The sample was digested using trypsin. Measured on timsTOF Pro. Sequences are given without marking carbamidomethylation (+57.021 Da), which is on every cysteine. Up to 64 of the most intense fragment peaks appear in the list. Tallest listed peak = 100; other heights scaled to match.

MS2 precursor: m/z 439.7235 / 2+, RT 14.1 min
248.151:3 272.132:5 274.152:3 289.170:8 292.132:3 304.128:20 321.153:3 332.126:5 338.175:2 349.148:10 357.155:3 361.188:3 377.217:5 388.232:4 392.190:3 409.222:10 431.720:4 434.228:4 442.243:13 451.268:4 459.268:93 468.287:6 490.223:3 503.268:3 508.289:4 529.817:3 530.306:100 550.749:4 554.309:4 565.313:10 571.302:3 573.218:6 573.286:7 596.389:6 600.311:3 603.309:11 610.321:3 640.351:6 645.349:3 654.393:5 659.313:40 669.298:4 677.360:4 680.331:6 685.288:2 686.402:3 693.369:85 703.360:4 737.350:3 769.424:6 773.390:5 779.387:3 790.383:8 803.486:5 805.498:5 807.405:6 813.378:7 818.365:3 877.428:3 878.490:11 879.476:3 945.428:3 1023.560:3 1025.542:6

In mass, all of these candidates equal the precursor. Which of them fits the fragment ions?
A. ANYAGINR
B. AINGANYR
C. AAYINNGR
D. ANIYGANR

A.

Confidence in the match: high, 90%
Explained peaks: 530.31 = y5, 459.27 = y4, 693.37 = y6, 442.24 = y4-NH3, 349.15 = b3, 790.38 = y7-NH3, 807.41 = y7, 272.13 = y2-NH3, 332.13 = b3-NH3, 292.13 = internal YAG, 321.15 = a3